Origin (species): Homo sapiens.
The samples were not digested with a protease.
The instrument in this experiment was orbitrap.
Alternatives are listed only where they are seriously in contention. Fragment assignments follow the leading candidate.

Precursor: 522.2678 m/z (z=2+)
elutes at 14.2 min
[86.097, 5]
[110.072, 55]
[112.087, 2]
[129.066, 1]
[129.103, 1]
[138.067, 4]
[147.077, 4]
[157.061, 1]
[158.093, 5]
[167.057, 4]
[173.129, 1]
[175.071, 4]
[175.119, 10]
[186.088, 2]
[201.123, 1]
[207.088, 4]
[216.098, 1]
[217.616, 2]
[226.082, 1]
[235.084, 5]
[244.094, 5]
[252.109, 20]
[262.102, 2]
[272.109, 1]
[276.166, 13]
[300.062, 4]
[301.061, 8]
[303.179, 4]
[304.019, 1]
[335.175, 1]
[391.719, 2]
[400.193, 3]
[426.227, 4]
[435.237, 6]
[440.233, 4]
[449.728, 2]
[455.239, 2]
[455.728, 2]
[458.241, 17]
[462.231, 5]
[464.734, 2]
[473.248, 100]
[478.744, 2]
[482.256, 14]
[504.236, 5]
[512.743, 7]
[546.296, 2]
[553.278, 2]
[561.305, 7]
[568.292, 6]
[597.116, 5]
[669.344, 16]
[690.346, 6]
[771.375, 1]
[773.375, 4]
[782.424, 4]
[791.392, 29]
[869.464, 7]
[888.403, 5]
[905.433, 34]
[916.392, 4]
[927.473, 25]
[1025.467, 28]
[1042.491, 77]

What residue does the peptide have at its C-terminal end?
It is arginine (R).

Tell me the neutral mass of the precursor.
Computed: 1042.521 Da. Method: (m/z − 1.00728) × 2.

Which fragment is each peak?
{"86.097": "imm(L/I)", "110.072": "imm(H)", "112.087": "imm(R-17)", "147.077": "a2", "157.061": "b2-18", "158.093": "y1-17", "175.071": "b2", "175.119": "y1", "244.094": "b3-18", "262.102": "b3", "303.179": "y2", "335.175": "y5^2", "391.719": "y6^2", "426.227": "y7-18^2", "435.237": "y7^2", "440.233": "y3", "478.744": "y8^2", "568.292": "y4", "669.344": "y5", "782.424": "y6", "869.464": "y7"}

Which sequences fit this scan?
SSSLTQHQR
Estimated probability: 0.99
Alternative assignments: n/a
Probably co-isolated: HNTEVGETR, charge 2, m/z 521.75; its peaks: b2 252.109, y2 276.166, y4 462.231, y6 690.346, y7 791.392, y8 905.433